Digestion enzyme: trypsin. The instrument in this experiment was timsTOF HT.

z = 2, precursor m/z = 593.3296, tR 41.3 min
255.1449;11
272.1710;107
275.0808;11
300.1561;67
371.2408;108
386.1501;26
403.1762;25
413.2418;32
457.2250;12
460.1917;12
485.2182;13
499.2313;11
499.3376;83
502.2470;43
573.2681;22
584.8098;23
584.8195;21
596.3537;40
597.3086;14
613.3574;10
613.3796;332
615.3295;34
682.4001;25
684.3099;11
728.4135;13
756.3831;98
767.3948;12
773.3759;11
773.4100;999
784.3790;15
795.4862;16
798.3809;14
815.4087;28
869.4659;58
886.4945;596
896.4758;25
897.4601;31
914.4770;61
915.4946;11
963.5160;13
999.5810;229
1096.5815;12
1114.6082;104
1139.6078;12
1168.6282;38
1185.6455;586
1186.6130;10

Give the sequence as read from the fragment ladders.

Precursor: m/z 593.3296; charge: 2+; neutral mass: 1184.645 Da.

y series | from C-terminus | start H2O + H+ (19.018):
y2 272.1710: +253.1532 = a gap (could be P + R, in either order)
y3 371.2408: +99.0698 = V
y4 499.3376: +128.0968 = K
y5 613.3796: +114.0420 = N
y6 773.4100: +160.0304 = C(+57.02)
y7 886.4945: +113.0845 = L/I
y8 999.5810: +113.0865 = L/I
y9 1114.6082: +115.0272 = D
Taking the last y ion from MH+ leaves 71.04 = A

Starting from a proton (1.007), the b series reads from the N-terminus:
b? 300.1561: +299.1488 = a gap (could be L/I + W, in either order)
b? 413.2418: +113.0857 = L/I
b? 573.2681: +160.0263 = C(+57.02)
b? 815.4087: +242.1406 = a gap (could be E + L/I, or K + N, in either order)
b? 914.4770: +99.0683 = V
MH+ - H2O - last b ion: 253.16 = a gap (could be P + R, in either order)

Result: ADLLC[+57.0215]NKV[253.1532], incomplete where a mass is shown. L is written for L/I.

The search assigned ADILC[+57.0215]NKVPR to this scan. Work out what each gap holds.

PR accounts for the 253.1532 gap (calc. 253.154).
Total: 1184.634 Da calculated, 1184.645 Da from the precursor.

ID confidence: almost certain, 99%
Assignments: y2-17 = 255.1449; y2 = 272.1710; C[+57.0215]N internal = 275.0808; b3 = 300.1561; y3 = 371.2408; C[+57.0215]NK internal = 403.1762; b4 = 413.2418; y4 = 499.3376; C[+57.0215]NKV internal = 502.2470; b5 = 573.2681; precursor-17^2 = 584.8098; y5-17 = 596.3537; y5 = 613.3796; y6-17 = 756.3831; y6 = 773.4100; b7-17 = 798.3809; b7 = 815.4087; y7-17 = 869.4659; y7 = 886.4945; b8-18 = 896.4758; b8-17 = 897.4601; b8 = 914.4770; y8 = 999.5810; y9 = 1114.6082; precursor = 1185.6455